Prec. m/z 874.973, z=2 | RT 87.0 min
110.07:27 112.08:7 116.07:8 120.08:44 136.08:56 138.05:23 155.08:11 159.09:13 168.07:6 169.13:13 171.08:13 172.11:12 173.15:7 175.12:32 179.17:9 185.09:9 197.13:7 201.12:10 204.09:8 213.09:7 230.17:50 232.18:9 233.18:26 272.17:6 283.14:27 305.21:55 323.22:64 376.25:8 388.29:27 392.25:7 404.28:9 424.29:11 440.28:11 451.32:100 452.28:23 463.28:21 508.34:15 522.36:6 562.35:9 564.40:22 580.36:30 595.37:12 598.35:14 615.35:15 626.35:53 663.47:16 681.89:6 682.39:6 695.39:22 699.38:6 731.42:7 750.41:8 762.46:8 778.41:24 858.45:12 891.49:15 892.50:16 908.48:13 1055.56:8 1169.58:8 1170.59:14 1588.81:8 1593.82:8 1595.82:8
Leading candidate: [+304.2071]-FYYIYN[+0.9840]EK[+304.2071]
Match confidence: secure
Share of listed intensity explained: 38%
Cleavages seen: 7 of 7
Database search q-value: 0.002
Organism: Homo sapiens
Measured neutral mass: 1747.931 Da
Explained peaks:
110.07 27 ?
112.08 7 ?
116.07 8 ?
120.08 44 imm(F)
136.08 56 imm(Y)
138.05 23 ?
155.08 11 ?
159.09 13 ?
168.07 6 ?
169.13 13 ?
171.08 13 ?
172.11 12 ?
173.15 7 ?
175.12 32 ?
179.17 9 ?
185.09 9 ?
197.13 7 ?
201.12 10 ?
204.09 8 ?
213.09 7 ?
230.17 50 ?
232.18 9 ?
233.18 26 ?
272.17 6 ?
283.14 27 ?
305.21 55 intact tag
323.22 64 ?
376.25 8 ?
388.29 27 ?
392.25 7 ?
404.28 9 ?
424.29 11 a1
440.28 11 ?
451.32 100 y1
452.28 23 b1
463.28 21 ?
508.34 15 ?
522.36 6 ?
562.35 9 y2-H2O
564.40 22 ?
580.36 30 y2
595.37 12 ?
598.35 14 ?
615.35 15 b2
626.35 53 ?
663.47 16 ?
681.89 6 ?
682.39 6 ?
695.39 22 y3
699.38 6 ?
731.42 7 ?
750.41 8 a3
762.46 8 ?
778.41 24 b3
858.45 12 y4
891.49 15 b4
892.50 16 b4 M+1
908.48 13 ?
1055.56 8 ?
1169.58 8 b6
1170.59 14 ?
1588.81 8 ?
1593.82 8 ?
1595.82 8 ?

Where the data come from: Organism: Homo sapiens. Protein digestion was performed with trypsin. Fragmentation by HCD; spectra measured on Orbitrap Exploris 480.